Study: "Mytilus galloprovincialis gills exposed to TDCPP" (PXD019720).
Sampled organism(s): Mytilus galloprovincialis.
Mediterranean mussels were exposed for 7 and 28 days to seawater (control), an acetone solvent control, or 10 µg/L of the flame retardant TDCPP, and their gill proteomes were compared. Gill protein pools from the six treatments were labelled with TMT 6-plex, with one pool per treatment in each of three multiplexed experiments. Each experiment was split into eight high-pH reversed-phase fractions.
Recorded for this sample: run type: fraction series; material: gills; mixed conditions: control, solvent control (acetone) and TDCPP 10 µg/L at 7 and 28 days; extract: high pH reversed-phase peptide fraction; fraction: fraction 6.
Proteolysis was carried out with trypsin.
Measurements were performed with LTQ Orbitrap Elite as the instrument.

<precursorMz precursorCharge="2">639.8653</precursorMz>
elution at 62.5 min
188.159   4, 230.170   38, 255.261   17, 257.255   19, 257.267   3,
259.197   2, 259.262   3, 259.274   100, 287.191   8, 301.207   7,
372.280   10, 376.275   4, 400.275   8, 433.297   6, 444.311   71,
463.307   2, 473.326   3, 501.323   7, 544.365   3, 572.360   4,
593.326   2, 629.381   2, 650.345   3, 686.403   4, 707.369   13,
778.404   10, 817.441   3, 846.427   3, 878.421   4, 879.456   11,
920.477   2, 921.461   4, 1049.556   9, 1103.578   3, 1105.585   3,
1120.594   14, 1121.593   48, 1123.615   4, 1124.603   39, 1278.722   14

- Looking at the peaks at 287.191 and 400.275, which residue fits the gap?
  Between the peaks lies a gap of 113.084, matching leucine or isoleucine (L/I), for which the residue mass is 113.084.

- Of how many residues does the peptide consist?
  It contains 9 residues.

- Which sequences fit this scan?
  (tmt)-GLTAGGC(cam)GK(tmt) (confident, 99%)

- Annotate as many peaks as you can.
  y1 at 376.28, y2 at 433.30, y3 at 593.33, y4 at 650.35, y5 at 707.37, y6 at 778.40, y7 at 879.46, b1 at 287.19, b2 at 400.28, b3 at 501.32, b4 at 572.36, b5 at 629.38, b6 at 686.40, b7 at 846.43, a1 at 259.20, a2 at 372.28, a3 at 473.33, a4 at 544.37, precursor at 1278.72, intact tag at 230.17

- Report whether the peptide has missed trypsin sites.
  Missed sites: 0.

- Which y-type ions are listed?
  y1, y2, y3, y4, y5, y6 and y7.

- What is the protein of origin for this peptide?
  Uncharacterized protein (MGAL_10B072789, A0A8B6E2R8), residues 584 to 592.